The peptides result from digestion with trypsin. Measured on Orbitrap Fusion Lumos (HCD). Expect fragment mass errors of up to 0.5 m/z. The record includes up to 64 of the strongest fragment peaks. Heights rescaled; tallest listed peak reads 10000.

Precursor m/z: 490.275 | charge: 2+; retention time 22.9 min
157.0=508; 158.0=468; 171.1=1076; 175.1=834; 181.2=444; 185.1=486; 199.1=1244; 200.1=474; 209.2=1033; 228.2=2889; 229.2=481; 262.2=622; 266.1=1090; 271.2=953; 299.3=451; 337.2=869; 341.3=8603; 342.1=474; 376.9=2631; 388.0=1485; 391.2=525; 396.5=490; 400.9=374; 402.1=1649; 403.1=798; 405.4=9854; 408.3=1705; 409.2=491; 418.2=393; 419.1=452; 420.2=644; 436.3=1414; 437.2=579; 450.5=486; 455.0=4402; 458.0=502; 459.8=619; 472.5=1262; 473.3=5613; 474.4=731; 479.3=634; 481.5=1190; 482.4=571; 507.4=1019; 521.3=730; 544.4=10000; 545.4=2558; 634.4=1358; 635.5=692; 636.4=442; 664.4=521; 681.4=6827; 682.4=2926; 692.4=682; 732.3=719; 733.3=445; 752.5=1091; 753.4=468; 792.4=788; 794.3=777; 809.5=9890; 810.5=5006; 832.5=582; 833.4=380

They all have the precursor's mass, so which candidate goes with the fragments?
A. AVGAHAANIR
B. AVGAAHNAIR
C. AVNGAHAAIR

Best fit: A

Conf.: 99%
Fragment ions: {"544.4": "y5", "809.5": "y8", "405.4": "y8^2", "341.3": "y6^2", "681.4": "y6", "473.3": "y4", "810.5": "y8 M+1", "455.0": "y9^2", "682.4": "y6 M+1", "228.2": "b3", "376.9": "y7^2", "545.4": "y5 M+1", "408.3": "a5", "402.1": "y3", "436.3": "b5", "481.5": "prec-18^2", "752.5": "y7", "171.1": "b2", "507.4": "b6", "271.2": "a4 or y2-17", "175.1": "y1", "792.4": "y8-17", "474.4": "y4 M+1", "692.4": "b8", "437.2": "b5 M+1", "753.4": "y7 M+1", "299.3": "b4", "418.2": "b5-18"}